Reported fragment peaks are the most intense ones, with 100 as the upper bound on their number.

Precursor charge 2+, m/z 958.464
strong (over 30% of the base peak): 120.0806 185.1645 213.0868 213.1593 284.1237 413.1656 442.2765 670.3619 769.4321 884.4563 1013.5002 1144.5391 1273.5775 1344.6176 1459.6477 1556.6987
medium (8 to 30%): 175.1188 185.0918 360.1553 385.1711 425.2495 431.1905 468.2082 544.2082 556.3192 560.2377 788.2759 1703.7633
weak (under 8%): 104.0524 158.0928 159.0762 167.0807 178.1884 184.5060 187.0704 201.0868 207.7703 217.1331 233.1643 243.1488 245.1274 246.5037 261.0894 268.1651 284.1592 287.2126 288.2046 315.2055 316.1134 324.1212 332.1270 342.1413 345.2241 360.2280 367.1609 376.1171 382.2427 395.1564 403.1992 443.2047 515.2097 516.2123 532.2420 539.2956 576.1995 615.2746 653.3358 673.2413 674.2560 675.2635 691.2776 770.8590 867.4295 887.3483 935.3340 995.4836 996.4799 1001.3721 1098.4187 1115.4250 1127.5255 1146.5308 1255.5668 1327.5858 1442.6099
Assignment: VIFPDAEMEDVNNPGLR (confidence 0.99)
Formula: C83H130N22O28S; Theoretical neutral mass: 1914.9146 Da; Bond coverage: 15 of 16; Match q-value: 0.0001; Order not shown by the fragments: V1-I2
Marked peaks:
104.0524 → immonium M
120.0806 → immonium F
158.0928 → y1-NH3
159.0762 → internal DA-CO
175.1188 → y1
185.0918 → internal PD-CO
185.1645 → a2
187.0704 → internal DA
201.0868 → internal AE
213.0868 → internal PD
213.1593 → b2
217.1331 → internal FP-CO
245.1274 → internal FP
261.0894 → internal EM
268.1651 → internal PGL
284.1237 → internal PDA
288.2046 → y2
316.1134 → internal DAE
332.1270 → internal AEM
345.2241 → y3
360.1553 → internal FPD
360.2280 → b3
376.1171 → internal MED
413.1656 → internal PDAE
425.2495 → y4-NH3
431.1905 → internal FPDA
442.2765 → y4
539.2956 → y5-NH3
544.2082 → internal PDAEM
556.3192 → y5
653.3358 → y6-NH3
670.3619 → y6
769.4321 → y7
867.4295 → y8-NH3
884.4563 → y8
995.4836 → y9-H2O
996.4799 → y9-NH3
1013.5002 → y9
1144.5391 → y10
1255.5668 → y11-H2O
1273.5775 → y11
1327.5858 → y12-NH3
1344.6176 → y12
1442.6099 → y13-NH3
1459.6477 → y13
1556.6987 → y14
1703.7633 → y15

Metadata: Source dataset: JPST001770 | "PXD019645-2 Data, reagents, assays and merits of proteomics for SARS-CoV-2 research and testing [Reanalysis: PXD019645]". Proteins were cut into peptides with trypsin. Note that the instrument was Orbitrap Fusion Lumos.